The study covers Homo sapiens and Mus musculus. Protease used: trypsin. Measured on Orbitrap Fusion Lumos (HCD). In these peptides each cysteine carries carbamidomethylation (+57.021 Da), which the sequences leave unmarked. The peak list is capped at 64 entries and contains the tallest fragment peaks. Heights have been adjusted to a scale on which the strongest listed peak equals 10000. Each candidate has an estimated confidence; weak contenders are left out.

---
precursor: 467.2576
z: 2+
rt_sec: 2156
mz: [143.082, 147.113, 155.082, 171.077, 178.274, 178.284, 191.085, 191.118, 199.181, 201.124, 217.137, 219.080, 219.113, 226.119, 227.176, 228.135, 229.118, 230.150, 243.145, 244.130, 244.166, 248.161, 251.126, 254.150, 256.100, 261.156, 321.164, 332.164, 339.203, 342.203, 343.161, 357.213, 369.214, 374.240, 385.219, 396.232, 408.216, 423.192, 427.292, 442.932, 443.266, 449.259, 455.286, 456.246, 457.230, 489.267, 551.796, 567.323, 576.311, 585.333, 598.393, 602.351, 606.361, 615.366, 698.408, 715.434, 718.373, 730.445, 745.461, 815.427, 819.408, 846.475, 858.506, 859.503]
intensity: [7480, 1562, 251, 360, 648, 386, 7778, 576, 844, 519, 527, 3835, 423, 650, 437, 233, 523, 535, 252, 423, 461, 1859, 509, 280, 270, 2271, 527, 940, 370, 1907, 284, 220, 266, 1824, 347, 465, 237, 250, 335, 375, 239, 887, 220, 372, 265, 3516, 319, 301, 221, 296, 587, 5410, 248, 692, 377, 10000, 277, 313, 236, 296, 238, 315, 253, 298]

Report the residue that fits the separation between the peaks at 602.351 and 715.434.
A gap of 113.083 fits leucine or isoleucine (L/I), residue mass 113.084.

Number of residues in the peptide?
Its length is 8 residues.

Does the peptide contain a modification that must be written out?
None.

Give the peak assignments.
147.113  y1
261.156  y2
374.240  y3
489.267  y4
602.351  y5
715.434  y6
846.475  y7
219.080  b2
332.164  b3
243.145  y2-H2O
244.130  y2-NH3
357.213  y3-NH3
698.408  y6-NH3
191.085  a2
199.181  internal LL-CO
201.124  internal LD-CO
227.176  internal LL
228.135  internal LN
229.118  internal LD
342.203  internal LLD
343.161  internal DLN
455.286  internal LLDL
456.246  internal LDLN

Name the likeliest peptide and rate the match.
1. SMLLDLNK (confidence 99%)

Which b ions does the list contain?
b2 and b3.

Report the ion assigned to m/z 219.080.
mz=219.080; ion=b2; description=the first 2 residues (SM), charge 1+

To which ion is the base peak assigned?
The peak at m/z 715.434 is the ion y6, which here means the last 6 residues (LLDLNK), charge 1+.

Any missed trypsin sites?
No missed cleavages.